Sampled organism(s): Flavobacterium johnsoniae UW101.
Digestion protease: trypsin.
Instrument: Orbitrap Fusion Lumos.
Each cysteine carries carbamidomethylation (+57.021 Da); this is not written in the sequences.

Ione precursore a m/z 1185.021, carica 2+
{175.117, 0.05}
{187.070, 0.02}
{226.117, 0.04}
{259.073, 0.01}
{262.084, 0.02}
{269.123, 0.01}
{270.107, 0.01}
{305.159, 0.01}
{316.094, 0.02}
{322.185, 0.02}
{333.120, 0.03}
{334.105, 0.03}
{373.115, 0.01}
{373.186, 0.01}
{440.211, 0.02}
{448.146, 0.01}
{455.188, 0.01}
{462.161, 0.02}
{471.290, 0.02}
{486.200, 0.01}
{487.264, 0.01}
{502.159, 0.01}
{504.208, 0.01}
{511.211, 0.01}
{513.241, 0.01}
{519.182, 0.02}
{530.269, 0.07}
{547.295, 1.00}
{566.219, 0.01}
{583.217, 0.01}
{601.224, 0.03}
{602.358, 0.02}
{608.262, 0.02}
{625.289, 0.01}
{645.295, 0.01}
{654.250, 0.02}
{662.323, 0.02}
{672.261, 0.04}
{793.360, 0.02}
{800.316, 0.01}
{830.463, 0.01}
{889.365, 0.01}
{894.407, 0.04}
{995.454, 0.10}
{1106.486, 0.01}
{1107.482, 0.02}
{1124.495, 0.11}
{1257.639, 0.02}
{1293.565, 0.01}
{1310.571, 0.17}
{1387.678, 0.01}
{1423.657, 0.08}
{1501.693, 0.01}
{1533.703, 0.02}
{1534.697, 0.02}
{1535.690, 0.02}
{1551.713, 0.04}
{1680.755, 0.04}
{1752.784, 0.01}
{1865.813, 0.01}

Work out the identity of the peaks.
175.12 = y(1) +R, 322.19 = y(2) +F, 547.30 = y(4) +PQ, 662.32 = y(5) +D, 793.36 = y(6) +M, 894.41 = y(7) +T, 995.45 = y(8) +T, 1124.50 = y(9) +E, 1310.57 = y(10) +W, 1423.66 = y(11) +L, 1551.71 = y(12) +Q, 1680.76 = y(13) +E, 504.21 = b(5), 305.16 = y(2)-17, 530.27 = y(4)-17, 645.30 = y(5)-17, 1106.49 = y(9)-18, 1533.70 = y(12)-18, 1534.70 = y(12)-17, 440.21 = b(5)-64, 486.20 = b(5)-18, 601.22 = b(6)-17, 625.29 = b(7)-64, 672.26 = b(7)-17, 800.32 = b(8)-18, 187.07 = int GE, 226.12 = int PQ, 262.08 = int M[Oxidation]N, 316.09 = int GEM[Oxidation]-18, 333.12 = int M[Oxidation]NA, 334.11 = int GEM[Oxidation], 373.19 = int PQF, 448.15 = int GEM[Oxidation]N, 462.16 = int EM[Oxidation]NA, 1535.69 = y(12)-17 isotope

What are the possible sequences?
GLGEM[Oxidation]NAEQLWETTMDPQFR
Estimated probability: 99%
Other candidates: none
Looks chimeric with: EEGNVLLLDEPTNDLDVNTLR, charge 2, m/z 1185.09; its peaks: 602.36 = y(5), 830.46 = y(7), 1257.64 = y(11), 1501.69 = y(13)